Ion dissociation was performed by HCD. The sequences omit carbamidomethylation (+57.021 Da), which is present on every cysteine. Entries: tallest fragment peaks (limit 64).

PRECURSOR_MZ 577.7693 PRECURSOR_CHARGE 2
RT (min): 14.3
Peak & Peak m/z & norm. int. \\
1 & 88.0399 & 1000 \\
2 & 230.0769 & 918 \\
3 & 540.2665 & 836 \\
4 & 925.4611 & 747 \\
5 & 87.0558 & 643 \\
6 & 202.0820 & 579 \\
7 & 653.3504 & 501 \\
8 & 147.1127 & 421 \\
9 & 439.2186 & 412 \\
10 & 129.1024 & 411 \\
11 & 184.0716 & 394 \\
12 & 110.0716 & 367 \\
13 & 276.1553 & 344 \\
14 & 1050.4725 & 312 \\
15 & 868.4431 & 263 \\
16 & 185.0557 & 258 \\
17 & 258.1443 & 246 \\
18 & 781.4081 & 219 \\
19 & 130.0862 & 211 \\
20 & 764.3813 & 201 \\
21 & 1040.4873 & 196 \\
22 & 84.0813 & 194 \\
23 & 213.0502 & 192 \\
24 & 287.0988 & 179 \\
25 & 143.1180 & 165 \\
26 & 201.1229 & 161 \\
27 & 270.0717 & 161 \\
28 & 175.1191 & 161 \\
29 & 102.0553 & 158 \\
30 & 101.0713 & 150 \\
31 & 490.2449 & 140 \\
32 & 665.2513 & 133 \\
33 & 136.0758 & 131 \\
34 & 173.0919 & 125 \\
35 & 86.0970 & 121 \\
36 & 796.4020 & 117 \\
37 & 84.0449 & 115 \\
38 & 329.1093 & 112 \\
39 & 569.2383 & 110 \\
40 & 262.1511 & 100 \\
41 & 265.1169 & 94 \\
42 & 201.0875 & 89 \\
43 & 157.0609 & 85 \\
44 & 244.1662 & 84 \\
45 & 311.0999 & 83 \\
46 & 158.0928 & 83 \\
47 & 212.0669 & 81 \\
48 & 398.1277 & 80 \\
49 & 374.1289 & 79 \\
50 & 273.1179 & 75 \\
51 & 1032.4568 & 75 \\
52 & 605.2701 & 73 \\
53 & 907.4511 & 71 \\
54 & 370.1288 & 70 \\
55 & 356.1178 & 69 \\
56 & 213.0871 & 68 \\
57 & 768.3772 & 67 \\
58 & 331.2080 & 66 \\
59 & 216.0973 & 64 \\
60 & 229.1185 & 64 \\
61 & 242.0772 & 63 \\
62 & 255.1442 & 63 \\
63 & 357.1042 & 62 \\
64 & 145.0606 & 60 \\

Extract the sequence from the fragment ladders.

The precursor at m/z 577.7693, charge 2+, has a neutral mass of 1153.524 Da.

Stepping through the y ions from the C-terminus, beginning from water plus a proton (19.018):
y1 147.1127: +128.0949 = K
y2 276.1553: +129.0426 = E
y3 439.2186: +163.0633 = Y
y4 540.2665: +101.0479 = T
y5 653.3504: +113.0839 = L/I
y6 781.4081: +128.0577 = Q
y7 868.4431: +87.0350 = S
y8 925.4611: +57.0180 = G
y9 1040.4873: +115.0262 = D
Last y ion to whole peptide (MH+): 114.04 = N

From a start of one proton (1.007), the b ions read from the N-terminal end:
b2 230.0769: +229.0696 = a mass that would fit D + N
b3 287.0988: +57.0219 = G
b4 374.1289: +87.0301 = S

Spectrum assigned to NDGSQITYEK (calc. 1153.525 Da). The steps do not tell L from I, so the letters chosen there are not shown by the ladders.

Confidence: 99%
Marked peaks:
y1 147.1127
y2 276.1553
y3 439.2186
y4 540.2665
y5 653.3504
y6 781.4081
y7 868.4431
y8 925.4611
y9 1040.4873
b2 230.0769
b3 287.0988
b4 374.1289
y1-18 129.1024
y1-17 130.0862
y2-18 258.1443
y6-17 764.3813
y8-18 907.4511
b2-18 212.0669
b2-17 213.0502
b3-17 270.0717
b4-18 356.1178
b4-17 357.1042
a1 87.0558
a2 202.0820
int GS 145.0606
int SQ 216.0973
int TY 265.1169
int GSQ 273.1179
immonium E-18 84.0449
immonium K-17 84.0813
immonium L/I 86.0970
immonium D 88.0399
immonium Q 101.0713
immonium E 102.0553
immonium Y 136.0758